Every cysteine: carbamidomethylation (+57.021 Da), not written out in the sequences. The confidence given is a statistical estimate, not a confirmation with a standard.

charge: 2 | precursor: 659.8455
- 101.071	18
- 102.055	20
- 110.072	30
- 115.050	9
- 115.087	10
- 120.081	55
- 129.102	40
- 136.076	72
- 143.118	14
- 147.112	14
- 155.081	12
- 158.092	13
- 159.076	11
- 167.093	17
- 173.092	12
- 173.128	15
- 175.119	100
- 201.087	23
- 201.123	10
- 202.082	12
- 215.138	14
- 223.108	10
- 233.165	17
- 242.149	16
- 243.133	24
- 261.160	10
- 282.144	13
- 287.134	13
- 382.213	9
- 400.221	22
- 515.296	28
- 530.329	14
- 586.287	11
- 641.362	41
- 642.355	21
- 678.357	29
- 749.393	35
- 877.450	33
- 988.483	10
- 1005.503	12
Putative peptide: EALQQAGFEVAR, good, 90%
Monoisotopic mass: 1317.6677 Da; Mass error: +6.6 ppm; Cleavages seen: 6 of 11; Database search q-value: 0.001; From protein: Magnesium-protoporphyrin IX methyltransferase C-terminal domain-containing protein (PTTT1_LOCUS48475, A0A8J9X7X2); Species: Phaeodactylum tricornutum
Fragment matches: 101.071 [imm(Q)], 102.055 [a1], 120.081 [imm(F)], 158.092 [y1-NH3], 173.092 [a2], 175.119 [y1], 201.087 [b2], 678.357 [y6], 749.393 [y7], 877.450 [y8], 988.483 [y9-NH3], 1005.503 [y9]

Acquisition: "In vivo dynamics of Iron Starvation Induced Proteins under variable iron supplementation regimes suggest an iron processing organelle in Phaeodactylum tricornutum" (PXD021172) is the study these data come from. Sample: Phaeodactylum tricornutum. Sample conditions: material: cells. Digestion protease: trypsin. Tandem mass spectra were obtained on Q Exactive Plus.